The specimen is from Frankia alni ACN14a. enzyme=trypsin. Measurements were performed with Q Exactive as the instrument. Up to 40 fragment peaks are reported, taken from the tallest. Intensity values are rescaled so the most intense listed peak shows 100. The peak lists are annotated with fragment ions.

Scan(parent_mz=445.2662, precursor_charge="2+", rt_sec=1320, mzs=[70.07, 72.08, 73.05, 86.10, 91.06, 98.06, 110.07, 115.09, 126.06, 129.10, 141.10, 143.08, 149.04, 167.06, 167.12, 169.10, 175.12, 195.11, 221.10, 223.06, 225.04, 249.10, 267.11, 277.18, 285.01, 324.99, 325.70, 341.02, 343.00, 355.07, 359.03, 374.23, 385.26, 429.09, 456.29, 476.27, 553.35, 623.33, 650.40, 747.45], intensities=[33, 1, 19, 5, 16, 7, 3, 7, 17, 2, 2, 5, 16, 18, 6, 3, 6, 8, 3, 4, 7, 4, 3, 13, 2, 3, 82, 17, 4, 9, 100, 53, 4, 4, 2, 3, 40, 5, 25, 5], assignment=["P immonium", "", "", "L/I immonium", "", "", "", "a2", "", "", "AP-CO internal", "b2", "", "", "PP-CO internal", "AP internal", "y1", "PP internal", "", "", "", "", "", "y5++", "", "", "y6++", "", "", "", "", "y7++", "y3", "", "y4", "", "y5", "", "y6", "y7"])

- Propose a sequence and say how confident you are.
  AAPPPAPIR - 99%

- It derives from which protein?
  Uroporphyrin-III C-methyltransferase (hemD, Q0RS15), residues 499 to 507.

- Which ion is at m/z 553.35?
  Ion: y5. m/z: 553.35. Corresponds to the last 5 residues (PAPIR), charge 1+.

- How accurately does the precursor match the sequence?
  theoretical_mz=445.2663; error=-0.3 ppm.